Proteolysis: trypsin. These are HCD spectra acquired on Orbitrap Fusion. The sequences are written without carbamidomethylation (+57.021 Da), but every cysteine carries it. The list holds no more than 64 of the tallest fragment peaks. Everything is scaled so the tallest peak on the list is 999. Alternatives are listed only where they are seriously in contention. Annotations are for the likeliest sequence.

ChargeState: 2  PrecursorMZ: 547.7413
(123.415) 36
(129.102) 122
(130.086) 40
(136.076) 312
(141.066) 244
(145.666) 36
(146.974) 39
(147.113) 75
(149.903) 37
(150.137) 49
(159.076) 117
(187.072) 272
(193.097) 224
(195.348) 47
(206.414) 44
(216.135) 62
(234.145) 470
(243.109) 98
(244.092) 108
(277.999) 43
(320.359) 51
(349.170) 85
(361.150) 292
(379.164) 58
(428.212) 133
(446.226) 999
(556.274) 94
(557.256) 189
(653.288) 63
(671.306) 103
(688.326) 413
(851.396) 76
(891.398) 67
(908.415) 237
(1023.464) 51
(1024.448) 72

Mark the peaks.
147.113 is y1 | 234.145 is y2 | 349.170 is y3 | 446.226 is y4 | 688.326 is y6 | 851.396 is y7 | 908.415 is y8 | 187.072 is b2 | 244.092 is b3 | 129.102 is y1-H2O | 130.086 is y1-NH3 | 216.135 is y2-H2O | 428.212 is y4-H2O | 556.274 is y5-H2O | 557.256 is y5-NH3 | 671.306 is y6-NH3 | 891.398 is y8-NH3 | 159.076 is a2 | 243.109 is int. NQ | 136.076 is immonium Y

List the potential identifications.
- ADGYNQPDSK, 99%

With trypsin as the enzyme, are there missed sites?
No, none.

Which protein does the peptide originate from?
Heterogeneous nuclear ribonucleoprotein Q (SYNCRIP, O60506), residues 567 to 576; it is shared, with other genes numbering 1.

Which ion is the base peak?
The peak at m/z 446.226 is y4: the last 4 residues (PDSK), charge 1+.